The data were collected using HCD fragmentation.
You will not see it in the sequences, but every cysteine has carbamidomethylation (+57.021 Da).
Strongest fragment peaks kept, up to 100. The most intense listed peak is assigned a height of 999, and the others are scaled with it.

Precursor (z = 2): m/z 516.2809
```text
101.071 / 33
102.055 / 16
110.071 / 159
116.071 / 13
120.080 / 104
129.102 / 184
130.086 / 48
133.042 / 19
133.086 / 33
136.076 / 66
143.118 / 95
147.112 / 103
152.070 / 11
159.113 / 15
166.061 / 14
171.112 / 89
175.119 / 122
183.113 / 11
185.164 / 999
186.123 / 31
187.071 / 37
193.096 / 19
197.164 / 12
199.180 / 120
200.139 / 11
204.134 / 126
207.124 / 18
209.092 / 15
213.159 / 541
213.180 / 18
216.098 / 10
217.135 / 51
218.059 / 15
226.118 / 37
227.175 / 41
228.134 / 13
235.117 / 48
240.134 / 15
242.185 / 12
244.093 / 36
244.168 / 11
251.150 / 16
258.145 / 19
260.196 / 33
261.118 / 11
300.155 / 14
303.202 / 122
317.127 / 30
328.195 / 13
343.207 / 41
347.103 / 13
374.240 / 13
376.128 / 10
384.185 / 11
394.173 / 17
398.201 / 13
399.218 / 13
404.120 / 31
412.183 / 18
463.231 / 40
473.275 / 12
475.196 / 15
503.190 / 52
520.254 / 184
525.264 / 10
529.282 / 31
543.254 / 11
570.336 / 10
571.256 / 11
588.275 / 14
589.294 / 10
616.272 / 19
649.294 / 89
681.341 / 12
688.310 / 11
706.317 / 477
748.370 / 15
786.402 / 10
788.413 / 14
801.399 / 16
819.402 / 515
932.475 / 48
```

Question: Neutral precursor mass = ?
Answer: The m/z less the proton mass (1.00728), all multiplied by 2, is 1030.547 Da.

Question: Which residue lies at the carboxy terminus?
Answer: Lysine, written K.

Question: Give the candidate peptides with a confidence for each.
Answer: VLLGEGCVGK
Posterior probability: 0.99

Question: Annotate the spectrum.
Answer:
102.055: Imm-E
129.102: y1-H2O
130.086: y1-NH3
133.042: Imm-C(cam)
143.118: internal-LG-CO
147.112: y1
171.112: internal-LG
185.164: a2
186.123: y2-H2O
187.071: internal-GE
199.180: internal-LL-CO
204.134: y2
213.159: b2
218.059: internal-GC
227.175: internal-LL
244.093: internal-GEG
300.155: internal-LGE
303.202: y3
317.127: internal-GCV
347.103: internal-EGC
404.120: internal-GEGC
463.231: y4
520.254: y5
649.294: y6
688.310: y7-H2O
706.317: y7
819.402: y8